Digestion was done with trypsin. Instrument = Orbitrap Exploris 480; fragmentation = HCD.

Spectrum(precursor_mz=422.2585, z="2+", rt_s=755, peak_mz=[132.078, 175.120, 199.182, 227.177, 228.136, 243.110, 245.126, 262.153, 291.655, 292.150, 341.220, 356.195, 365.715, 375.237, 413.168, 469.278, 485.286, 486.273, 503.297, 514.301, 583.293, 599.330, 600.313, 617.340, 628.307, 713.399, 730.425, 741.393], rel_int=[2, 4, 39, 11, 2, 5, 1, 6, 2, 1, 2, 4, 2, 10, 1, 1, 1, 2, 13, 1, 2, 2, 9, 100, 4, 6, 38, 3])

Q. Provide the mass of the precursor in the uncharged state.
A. 842.502 Da, where the mass equals 2 times (m/z − 1.00728).

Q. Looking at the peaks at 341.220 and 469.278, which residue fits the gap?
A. A gap of 128.058 fits glutamine (Q), residue mass 128.059.

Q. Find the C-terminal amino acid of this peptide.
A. Arginine [R].

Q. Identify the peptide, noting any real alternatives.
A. ILNQISR
Conf.: almost certain

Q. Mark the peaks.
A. {"y1": 175.120, "a2": 199.182, "b2": 227.177, "int LN": 228.136, "int NQ": 243.110, "y2-NH3": 245.126, "y2": 262.153, "b3": 341.220, "int LNQ": 356.195, "y6(2+)": 365.715, "y3": 375.237, "b4": 469.278, "y4-H2O": 485.286, "y4-NH3": 486.273, "y4": 503.297, "y5-H2O": 599.330, "y5-NH3": 600.313, "y5": 617.340, "y6-NH3": 713.399, "y6": 730.425}

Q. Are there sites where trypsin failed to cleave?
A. No missed cleavages.